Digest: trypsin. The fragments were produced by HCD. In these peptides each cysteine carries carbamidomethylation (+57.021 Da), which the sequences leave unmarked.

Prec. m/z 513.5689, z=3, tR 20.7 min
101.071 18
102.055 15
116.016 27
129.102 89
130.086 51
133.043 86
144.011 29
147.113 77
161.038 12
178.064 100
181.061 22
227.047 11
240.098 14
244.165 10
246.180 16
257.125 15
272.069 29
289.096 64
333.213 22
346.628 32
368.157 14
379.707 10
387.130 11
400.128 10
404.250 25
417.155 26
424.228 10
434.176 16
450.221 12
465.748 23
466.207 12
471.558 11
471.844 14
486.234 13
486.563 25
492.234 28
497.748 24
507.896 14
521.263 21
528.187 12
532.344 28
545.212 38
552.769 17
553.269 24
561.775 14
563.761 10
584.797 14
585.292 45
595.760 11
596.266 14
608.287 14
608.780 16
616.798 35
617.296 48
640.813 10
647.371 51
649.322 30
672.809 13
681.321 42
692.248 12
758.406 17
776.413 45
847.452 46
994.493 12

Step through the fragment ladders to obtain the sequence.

Precursor neutral mass is 1537.685 Da (m/z 513.5689, charge state 3+).

y-ion ladder, read starting at the C-terminus, from H2O plus a proton (19.018):
y1 147.113: +128.095 = K
y2 246.180: +99.067 = V
y3 333.213: +87.033 = S
y4 404.250: +71.037 = A
y5 532.344: +128.094 = K
y6 647.371: +115.027 = D
y7 776.413: +129.042 = E
y8 847.452: +71.039 = A
y9 994.493: +147.041 = M(+15.99)
The whole peptide (MH+) lies 544.20 above the last y ion, matching a stretch that the mass alone does not identify

b ladder from the N-terminus, baseline proton = 1.007:
b2 289.096: +288.089 = possibly C(+57.02) + Q
b3 417.155: +128.059 = Q
b4 545.212: +128.057 = Q
b5 692.248: +147.036 = M(+15.99)

So far the sequence reads [288.089]QQM[Oxidation]AEDKASVK, with masses in place of the unread parts.

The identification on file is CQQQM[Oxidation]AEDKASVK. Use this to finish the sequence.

288.089 = C[Carbamidomethyl]Q (calculated 288.089)
The whole peptide comes to 1537.686 Da, against 1537.685 measured.

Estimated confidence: secure, 99%
Ion assignments: immonium Q at 101.07, immonium E at 102.06, y1-H2O at 129.10, y1-NH3 at 130.09, a1 at 133.04, y1 at 147.11, y2 at 246.18, internal QQ at 257.13, b2-NH3 at 272.07, b2 at 289.10, y3 at 333.21, y7-H2O(2+) at 379.71, b3-NH3 at 400.13, y4 at 404.25, b3 at 417.16, y8(2+) at 424.23, y9-CH4SO(2+) at 465.75, precursor-CH4SO(3+) at 492.23, y9(2+) at 497.75, precursor-NH3(3+) at 507.90, b4-NH3 at 528.19, y5 at 532.34, b4 at 545.21, y10-H2O(2+) at 552.77, y10(2+) at 561.78, y11-H2O(2+) at 616.80, y11-NH3(2+) at 617.30, y6 at 647.37, y12-NH3(2+) at 681.32, b5 at 692.25, y7-H2O at 758.41, y7 at 776.41, y8 at 847.45, y9 at 994.49